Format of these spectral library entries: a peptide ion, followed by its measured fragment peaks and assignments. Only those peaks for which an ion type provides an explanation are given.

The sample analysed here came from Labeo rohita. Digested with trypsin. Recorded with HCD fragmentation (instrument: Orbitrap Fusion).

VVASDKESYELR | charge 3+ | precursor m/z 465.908
102.054=17 <immonium E>
136.074=21 <immonium Y>
171.147=100 <a2>
175.117=37 <y1>
199.142=20 <b2>
258.142=20 <internal VAS>
288.200=34 <y2>
417.244=22 <y3>
462.739=11 <y7^2+>
563.771=26 <y9^2+>
580.306=9 <y4>
599.287=53 <y10^2+>
649.326=11 <y5-18>
667.335=63 <y5>
796.378=68 <y6>
798.398=10 <b8-18>
924.465=16 <y7>
1039.486=11 <y8>
Assignment confidence: almost certain

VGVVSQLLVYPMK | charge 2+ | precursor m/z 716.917
101.070=14 <immonium Q>
129.101=41 <a2>
130.085=12 <y1-17>
136.075=46 <immonium Y>
147.112=28 <y1>
157.096=27 <b2>
256.164=70 <b3>
327.238=22 <a4>
329.180=13 <internal SQL>
355.231=12 <b4>
375.204=100 <y3>
538.267=79 <y4>
637.335=14 <y5>
750.416=44 <y6>
863.494=35 <y7>
991.551=14 <y8>
1078.589=90 <y9>
1177.646=42 <y10>
Assignment confidence: almost certain

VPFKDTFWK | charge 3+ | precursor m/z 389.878
120.079=100 <immonium F>
129.101=85 <y1-18>
130.085=28 <y1-17>
147.111=47 <y1>
159.090=38 <immonium W>
169.133=8 <a2>
197.127=18 <b2>
333.190=45 <y2>
356.856=12 <y8^3+>
373.222=9 <internal PFK>
480.254=18 <y3>
486.251=10 <y7^2+>
581.305=20 <y4>
696.329=30 <y5>
824.425=34 <y6>
971.488=28 <y7>
Assignment confidence: almost certain

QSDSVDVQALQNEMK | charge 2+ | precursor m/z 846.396
101.070=22 <a1>
129.101=25 <y1-18>
130.085=12 <y1-17>
147.111=28 <y1>
199.069=13 <b2-17>
216.096=12 <b2>
228.131=17 <internal VQ>
278.150=21 <y2>
313.113=17 <b3-18>
314.094=12 <b3-17>
331.123=13 <b3>
343.157=11 <internal DVQ>
389.178=13 <y3-18>
400.140=20 <b4-18>
401.127=25 <b4-17>
414.195=15 <internal DVQA>
418.152=21 <b4>
503.226=10 <y4-18>
521.235=42 <y4>
614.237=24 <b6-18>
615.226=26 <b6-17>
632.250=19 <b6>
649.286=28 <y5>
713.318=12 <b7-18>
762.370=42 <y6>
833.412=68 <y7>
837.386=64 <parent-18^2+>
912.393=12 <b9-18>
944.445=29 <y8-17>
961.462=61 <y8>
1060.534=58 <y9>
1175.555=100 <y10>
1274.631=15 <y11>
1476.669=14 <y13>
Assignment confidence: almost certain